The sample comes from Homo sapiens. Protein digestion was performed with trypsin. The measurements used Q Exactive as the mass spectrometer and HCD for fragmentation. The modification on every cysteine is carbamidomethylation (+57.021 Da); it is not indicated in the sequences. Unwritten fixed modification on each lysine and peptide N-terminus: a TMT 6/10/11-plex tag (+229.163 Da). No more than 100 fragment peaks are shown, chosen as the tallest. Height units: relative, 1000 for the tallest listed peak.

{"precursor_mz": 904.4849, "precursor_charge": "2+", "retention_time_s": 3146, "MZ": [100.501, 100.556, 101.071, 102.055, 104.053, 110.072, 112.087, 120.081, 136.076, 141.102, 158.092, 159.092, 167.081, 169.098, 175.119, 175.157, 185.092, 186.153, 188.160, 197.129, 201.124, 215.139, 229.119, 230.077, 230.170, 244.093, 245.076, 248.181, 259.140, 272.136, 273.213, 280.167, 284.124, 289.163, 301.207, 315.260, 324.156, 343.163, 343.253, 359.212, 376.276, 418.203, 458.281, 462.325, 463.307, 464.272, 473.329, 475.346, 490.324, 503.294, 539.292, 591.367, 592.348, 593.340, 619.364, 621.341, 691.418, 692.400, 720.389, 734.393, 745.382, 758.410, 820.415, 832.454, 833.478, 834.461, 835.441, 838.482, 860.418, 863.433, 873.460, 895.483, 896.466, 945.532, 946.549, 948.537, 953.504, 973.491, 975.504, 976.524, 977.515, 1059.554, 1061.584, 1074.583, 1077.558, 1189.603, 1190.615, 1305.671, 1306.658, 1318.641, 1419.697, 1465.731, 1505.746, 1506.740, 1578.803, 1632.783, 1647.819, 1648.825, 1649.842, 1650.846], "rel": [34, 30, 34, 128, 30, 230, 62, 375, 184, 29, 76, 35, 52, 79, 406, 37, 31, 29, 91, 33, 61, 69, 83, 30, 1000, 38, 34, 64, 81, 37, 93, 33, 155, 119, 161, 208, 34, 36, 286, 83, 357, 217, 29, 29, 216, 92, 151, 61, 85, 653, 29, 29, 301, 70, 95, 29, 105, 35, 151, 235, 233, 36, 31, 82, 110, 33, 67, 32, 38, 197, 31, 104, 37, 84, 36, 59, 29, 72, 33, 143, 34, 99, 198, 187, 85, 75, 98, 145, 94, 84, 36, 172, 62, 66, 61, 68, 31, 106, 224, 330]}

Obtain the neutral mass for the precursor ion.
The calculation (m/z − 1.00728) × 2 returns 1806.955 Da.

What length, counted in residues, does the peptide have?
Residue count: 13.

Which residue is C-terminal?
Residue: arginine (R).

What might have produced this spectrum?
LFEDELTLDNLTR
Chance of being right: 0.99

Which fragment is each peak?
y1 at 175.119 | y4 at 503.294 | y7 at 832.454 | y8 at 945.532 | y9 at 1074.583 | y10 at 1189.603 | y11 at 1318.641 | y12 at 1465.731 | b1 at 343.253 | b2 at 490.324 | b3 at 619.364 | b4 at 734.393 | b5 at 863.433 | b6 at 976.524 | b7 at 1077.558 | b9 at 1305.671 | b10 at 1419.697 | y1-NH3 at 158.092 | y2-NH3 at 259.140 | y8-H2O^2 at 464.272 | b7-H2O at 1059.554 | a1 at 315.260 | a2 at 462.325 | a3 at 591.367 | a5 at 835.441 | precursor-H2O^2 at 895.483 | int. LDN at 343.163 | immonium E at 102.055 | immonium R-NH3 at 112.087 | immonium F at 120.081 | tag ion at 230.170 | y10 M+1 at 1190.615